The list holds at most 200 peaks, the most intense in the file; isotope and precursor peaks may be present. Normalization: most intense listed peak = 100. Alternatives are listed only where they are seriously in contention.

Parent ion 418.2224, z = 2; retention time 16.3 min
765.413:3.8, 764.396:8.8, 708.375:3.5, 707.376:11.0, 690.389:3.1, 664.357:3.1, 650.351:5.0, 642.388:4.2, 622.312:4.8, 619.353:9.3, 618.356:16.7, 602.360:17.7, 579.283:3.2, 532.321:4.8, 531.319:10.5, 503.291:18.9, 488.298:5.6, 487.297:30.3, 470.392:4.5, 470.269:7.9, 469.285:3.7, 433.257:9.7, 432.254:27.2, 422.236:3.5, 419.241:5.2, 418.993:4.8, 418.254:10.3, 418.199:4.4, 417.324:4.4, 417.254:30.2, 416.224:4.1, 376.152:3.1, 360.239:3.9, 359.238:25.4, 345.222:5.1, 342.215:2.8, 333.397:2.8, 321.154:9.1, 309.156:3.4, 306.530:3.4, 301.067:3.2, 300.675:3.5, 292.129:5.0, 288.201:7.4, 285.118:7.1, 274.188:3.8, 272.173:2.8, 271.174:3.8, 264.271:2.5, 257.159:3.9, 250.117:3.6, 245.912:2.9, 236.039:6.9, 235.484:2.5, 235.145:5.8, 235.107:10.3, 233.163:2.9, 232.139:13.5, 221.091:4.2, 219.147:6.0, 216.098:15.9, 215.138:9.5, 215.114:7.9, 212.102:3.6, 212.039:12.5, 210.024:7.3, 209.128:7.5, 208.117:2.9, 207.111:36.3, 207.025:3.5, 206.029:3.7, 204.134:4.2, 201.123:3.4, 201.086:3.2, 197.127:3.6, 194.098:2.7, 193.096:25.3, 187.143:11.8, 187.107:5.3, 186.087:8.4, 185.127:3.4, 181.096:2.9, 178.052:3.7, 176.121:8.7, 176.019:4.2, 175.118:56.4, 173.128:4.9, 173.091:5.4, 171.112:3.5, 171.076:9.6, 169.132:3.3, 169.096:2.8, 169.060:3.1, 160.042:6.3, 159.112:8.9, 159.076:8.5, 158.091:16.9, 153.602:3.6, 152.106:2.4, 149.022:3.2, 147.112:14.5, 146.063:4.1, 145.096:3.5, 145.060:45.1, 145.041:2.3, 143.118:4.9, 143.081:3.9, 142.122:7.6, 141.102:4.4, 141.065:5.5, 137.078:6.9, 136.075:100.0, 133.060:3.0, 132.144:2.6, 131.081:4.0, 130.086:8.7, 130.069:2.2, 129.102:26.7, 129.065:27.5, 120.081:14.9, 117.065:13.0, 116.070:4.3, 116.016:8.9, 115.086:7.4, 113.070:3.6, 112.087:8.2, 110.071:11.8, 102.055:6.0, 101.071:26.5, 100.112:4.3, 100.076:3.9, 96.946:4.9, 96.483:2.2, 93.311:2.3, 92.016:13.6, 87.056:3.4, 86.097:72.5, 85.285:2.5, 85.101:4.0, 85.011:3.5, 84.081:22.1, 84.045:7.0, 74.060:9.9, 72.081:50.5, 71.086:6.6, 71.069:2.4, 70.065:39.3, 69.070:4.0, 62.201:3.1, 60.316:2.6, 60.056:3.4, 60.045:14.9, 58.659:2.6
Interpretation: AGGYQALR
Est. probability: 99%
Molecular formula: C36H58N12O11; Mass error: -5.4 ppm; Intensity explained: 32%; Bond coverage: 7 of 7; Protein: NADH-quinone oxidoreductase subunit F (nuoF, A0A0K2G7R9); Protein positions: 27-34; Taxon: Nitrospira moscoviensis; Observed mass: 834.430 Da
Marked peaks:
136.08  imm Y
86.10  imm L/I
175.12  y1
487.30  y4
129.07  b2
101.07  a2
359.24  y3
158.09  a3
707.38  y6
764.40  y7
176.12  y1 M+1
186.09  b3
112.09  imm R-17
470.27  y4-17
288.20  y2
84.05  imm Q-17
137.08  imm Y M+1
488.30  y4 M+1
650.35  y5
360.24  y3 M+1
271.17  y2-17
469.29  y4-18
708.38  y6 M+1
342.22  y3-17
130.07  b2 M+1
Likely also present: SGASVSLGR (2+, m/z 417.23): b2 145.06, b3 216.10, y2 232.14, y3 345.22, y4 432.25, y5 531.32, y6 618.36

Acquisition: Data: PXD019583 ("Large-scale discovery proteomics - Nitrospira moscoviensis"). The specimen is from Nitrospira moscoviensis. Sample conditions: run type: fraction series; strain: M-1; genome: NZ_CP011801.1; material: cells; medium: NOB mineral salts medium with nitrite; setting: membrane bioreactor, steady state; extract: soluble protein fraction, high pH reversed-phase fractionated; fraction: high pH fraction 2. Digestion protease: trypsin. Instrument used: Q Exactive.